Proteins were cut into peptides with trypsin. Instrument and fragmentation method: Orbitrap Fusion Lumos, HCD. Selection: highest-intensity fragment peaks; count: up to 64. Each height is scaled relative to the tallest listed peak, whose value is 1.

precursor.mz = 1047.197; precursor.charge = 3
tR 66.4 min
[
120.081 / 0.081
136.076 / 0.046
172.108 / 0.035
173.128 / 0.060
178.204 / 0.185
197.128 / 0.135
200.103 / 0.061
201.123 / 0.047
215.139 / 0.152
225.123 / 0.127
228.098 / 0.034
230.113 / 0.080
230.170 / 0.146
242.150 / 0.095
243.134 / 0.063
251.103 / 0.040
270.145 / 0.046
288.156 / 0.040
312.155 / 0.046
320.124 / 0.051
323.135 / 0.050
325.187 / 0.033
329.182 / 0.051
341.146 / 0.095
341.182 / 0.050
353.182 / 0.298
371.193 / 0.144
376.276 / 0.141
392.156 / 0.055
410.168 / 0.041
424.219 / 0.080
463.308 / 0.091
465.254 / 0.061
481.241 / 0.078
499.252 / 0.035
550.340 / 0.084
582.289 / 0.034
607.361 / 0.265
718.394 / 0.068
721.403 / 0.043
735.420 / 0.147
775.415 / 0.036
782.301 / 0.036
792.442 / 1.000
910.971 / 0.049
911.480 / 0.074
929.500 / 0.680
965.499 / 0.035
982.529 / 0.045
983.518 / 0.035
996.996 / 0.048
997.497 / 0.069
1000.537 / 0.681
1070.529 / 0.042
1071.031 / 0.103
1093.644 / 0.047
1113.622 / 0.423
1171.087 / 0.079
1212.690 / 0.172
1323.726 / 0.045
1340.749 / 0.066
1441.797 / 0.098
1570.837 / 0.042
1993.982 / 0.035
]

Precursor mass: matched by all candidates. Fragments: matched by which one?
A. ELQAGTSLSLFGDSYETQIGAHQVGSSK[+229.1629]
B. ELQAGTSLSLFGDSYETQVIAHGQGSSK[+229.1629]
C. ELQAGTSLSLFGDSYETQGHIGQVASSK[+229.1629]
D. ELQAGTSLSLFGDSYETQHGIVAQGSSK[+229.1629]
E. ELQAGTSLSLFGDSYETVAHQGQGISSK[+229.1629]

Candidate B. Counting the matched b and y ions gives 16 for A, 21 for B, 15 for C, 17 for D and 14 for E.

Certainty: 99%
Annotation:
ion	m/z
y1	376.276
y2	463.308
y3	550.340
y4	607.361
y5	735.420
y6	792.442
y7	929.500
y7^2	465.254
y9	1113.622
y10	1212.690
y11	1340.749
y12	1441.797
y12^2	721.403
y13	1570.837
y15^2	910.971
y17^2	996.996
y18^2	1070.529
b2	243.134
b3	371.193
b5	499.252
b10	1000.537
y5-17	718.394
y6-17	775.415
y11-17	1323.726
b2-18	225.123
b3-18	353.182
b4-18	424.219
b5-18	481.241
b6-18	582.289
b10-18	982.529
a2	215.139
QA-28 internal	172.108
SL-28 internal	173.128
QA internal	200.103
SL internal	201.123
TQ internal	230.113
LQ internal	242.150
SY internal	251.103
SLS-18 internal	270.145
SLS internal	288.156
FGD internal	320.124
TQV internal	329.182
immonium F	120.081
immonium Y	136.076
intact tag	230.170
y15^2 M+1	911.480
y17^2 M+1	997.497
y18^2 M+1	1071.031